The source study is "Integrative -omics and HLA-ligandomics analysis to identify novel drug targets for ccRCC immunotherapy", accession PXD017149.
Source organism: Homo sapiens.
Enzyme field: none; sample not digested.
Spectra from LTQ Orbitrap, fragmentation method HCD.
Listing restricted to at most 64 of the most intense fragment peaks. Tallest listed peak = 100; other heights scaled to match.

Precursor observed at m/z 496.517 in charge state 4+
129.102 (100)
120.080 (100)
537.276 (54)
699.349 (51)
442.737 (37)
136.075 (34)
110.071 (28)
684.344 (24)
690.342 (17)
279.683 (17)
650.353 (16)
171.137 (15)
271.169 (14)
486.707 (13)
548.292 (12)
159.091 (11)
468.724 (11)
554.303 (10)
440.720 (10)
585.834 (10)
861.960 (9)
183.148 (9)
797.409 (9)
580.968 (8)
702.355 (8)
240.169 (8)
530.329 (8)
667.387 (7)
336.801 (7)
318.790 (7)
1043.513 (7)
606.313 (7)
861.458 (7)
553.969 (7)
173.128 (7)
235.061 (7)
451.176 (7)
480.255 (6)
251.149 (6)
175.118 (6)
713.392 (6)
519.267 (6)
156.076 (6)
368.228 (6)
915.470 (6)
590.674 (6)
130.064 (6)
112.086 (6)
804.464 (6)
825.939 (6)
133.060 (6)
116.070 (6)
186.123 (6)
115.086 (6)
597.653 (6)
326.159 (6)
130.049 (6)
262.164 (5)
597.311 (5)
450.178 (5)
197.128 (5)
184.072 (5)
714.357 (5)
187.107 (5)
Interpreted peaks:
- 112.086: imm(R-17)
- 120.080: imm(F)
- 129.102: b2^2+
- 159.091: imm(W)
- 240.169: b2-17
- 368.228: b3-18
- 480.255: y4
- 519.267: y5-18
- 537.276: y5
- 553.969: b13^3+
- 554.303: b13^3+ iso1
- 585.834: b9^2+
- 606.313: y10^2+
- 650.353: b10^2+
- 684.344: y6
- 690.342: y11-18^2+
- 699.349: y11^2+
Sequence: KKETVWRLEEFGRFAS [0.99]
Modified residues: none
Chemical formula: C91H139N25O25
Intensity explained: 51%
Cleavages seen: 8 of 15
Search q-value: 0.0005
Residues the ladder does not order: E3-V5, R7-E9, F14-S16